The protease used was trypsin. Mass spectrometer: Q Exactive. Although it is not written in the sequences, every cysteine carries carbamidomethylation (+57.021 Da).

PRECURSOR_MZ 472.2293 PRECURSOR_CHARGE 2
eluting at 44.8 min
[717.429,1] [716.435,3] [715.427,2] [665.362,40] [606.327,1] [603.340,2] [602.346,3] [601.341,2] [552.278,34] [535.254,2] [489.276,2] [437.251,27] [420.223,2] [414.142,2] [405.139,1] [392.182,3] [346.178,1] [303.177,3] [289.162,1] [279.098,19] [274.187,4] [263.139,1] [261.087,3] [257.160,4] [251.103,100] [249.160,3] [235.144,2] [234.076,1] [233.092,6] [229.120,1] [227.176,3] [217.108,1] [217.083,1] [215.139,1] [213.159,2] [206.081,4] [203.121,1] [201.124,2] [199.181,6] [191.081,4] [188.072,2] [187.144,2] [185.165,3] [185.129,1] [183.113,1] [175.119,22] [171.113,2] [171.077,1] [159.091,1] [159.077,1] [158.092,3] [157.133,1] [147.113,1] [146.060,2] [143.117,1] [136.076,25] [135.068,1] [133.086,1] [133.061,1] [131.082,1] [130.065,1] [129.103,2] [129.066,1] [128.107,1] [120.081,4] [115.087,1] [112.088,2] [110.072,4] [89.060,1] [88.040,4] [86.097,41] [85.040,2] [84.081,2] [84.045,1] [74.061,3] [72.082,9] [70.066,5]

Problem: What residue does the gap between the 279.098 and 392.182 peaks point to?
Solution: The observed gap, 113.084, agrees with the residue mass of leucine or isoleucine (L/I), 113.084.

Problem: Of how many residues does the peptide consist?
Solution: A total of 7 residues.

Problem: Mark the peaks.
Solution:
a2: 251.103
immonium L/I: 86.097
y5: 665.362
y4: 552.278
y3: 437.251
immonium Y: 136.076
y1: 175.119
b2: 279.098
immonium V: 72.082
y2-17: 257.160
a1: 88.040
y2: 274.187
b2-18: 261.087
b3: 392.182
y1-17: 158.092
int. LD-28: 201.124
immonium R-17: 112.088
int. YV-28: 235.144
y3-17: 420.223
y4-17: 535.254
int. YV: 263.139
int. LD: 229.120

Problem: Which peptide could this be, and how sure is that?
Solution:
#1 DYLDYVR (0.99)

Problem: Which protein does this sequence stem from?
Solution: O-methyltransferase (FRAAL5598, Q0RE80), residues 193 to 199.

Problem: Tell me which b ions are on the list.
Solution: b2 and b3.